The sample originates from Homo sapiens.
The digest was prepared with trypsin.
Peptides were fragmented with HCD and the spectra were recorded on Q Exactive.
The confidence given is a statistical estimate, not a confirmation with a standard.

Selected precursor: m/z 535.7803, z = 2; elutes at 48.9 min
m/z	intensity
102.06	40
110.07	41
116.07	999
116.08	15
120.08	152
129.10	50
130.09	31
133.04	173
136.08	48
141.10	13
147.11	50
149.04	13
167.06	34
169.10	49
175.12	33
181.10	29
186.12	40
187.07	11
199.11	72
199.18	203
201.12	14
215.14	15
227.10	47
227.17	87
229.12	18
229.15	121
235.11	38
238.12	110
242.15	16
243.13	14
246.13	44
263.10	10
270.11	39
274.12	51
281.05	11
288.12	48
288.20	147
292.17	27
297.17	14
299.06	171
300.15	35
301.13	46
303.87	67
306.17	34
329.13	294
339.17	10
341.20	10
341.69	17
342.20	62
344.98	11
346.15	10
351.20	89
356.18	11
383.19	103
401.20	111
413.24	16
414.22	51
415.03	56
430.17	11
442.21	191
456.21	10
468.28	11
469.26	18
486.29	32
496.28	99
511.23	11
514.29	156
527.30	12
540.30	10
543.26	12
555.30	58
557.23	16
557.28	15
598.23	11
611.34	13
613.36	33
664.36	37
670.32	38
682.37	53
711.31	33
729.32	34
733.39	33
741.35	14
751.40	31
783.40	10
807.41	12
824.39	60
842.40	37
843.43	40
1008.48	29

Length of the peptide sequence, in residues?
10 amino acid residues.

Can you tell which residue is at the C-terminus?
P, that is, proline.

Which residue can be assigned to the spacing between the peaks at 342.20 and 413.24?
Measured gap 71.04 versus residue mass 71.04: a match to alanine (A).

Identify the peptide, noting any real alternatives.
ILDATPAC(+57.02)LP
ID confidence: 99%

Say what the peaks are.
y1 at 116.07; y2 at 229.15; y5 at 557.28; b2 at 227.17; b3 at 342.20; b4 at 413.24; b5 at 514.29; b6 at 611.34; b7 at 682.37; b8 at 842.40; y4-H2O at 442.21; b5-H2O at 496.28; b7-H2O at 664.36; b8-H2O at 824.39; a2 at 199.18; a5 at 486.29; int DAT-H2O at 270.11; int DAT at 288.12; int LDA at 300.15; int PAC(+57.02) at 329.13; int LDAT at 401.20; int TPAC(+57.02) at 430.17; imm. C(cam) at 133.04